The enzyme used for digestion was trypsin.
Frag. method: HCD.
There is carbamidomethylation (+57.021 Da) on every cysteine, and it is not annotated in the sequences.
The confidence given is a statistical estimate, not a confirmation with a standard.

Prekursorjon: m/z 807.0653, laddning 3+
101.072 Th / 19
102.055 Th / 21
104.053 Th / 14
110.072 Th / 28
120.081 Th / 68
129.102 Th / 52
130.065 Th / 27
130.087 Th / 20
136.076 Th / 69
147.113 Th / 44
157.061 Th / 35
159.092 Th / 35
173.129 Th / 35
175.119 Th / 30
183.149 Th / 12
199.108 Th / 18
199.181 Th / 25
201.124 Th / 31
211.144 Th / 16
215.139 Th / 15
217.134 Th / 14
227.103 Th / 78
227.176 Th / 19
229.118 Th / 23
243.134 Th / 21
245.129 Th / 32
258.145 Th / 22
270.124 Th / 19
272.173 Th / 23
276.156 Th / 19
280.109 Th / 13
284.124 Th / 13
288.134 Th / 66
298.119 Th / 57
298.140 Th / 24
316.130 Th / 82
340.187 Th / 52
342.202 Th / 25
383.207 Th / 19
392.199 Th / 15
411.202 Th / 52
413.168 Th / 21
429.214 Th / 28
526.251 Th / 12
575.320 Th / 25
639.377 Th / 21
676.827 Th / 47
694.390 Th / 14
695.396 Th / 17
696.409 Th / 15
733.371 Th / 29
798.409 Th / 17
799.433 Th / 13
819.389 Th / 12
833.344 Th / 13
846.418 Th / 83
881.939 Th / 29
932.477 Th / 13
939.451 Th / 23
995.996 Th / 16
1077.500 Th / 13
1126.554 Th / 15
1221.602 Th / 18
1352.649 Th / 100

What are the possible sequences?
#1 EWLLDAPELPEGHLEDWLEK, 0.99

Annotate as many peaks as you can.
1352.65,y11
846.42,y14(2+)
316.13,b2
227.10,PE internal
288.13,a2
298.12,b2-18
411.20,b3-18
340.19,PEL internal
129.10,y1-18
676.83,y11(2+)
147.11,y1
159.09,W immonium
201.12,LD-28 internal
881.94,y15(2+)
733.37,y12(2+)
110.07,H immonium
429.21,b3
199.18,LL-28 internal
342.20,LLD internal
575.32,y4
298.14,APE internal
229.12,LD internal
939.45,y16(2+)
258.15,y2-18
102.06,a1
243.13,EL internal
413.17,DAPE internal
130.09,y1-17
227.18,LL internal
276.16,y2
199.11,PE-28 internal
996.00,y17(2+)
211.14,LP internal
1126.55,y9
215.14,EL-28 internal
284.12,DAP internal
932.48,y7
183.15,LP-28 internal
819.39,y6

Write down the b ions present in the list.
b2 and b3.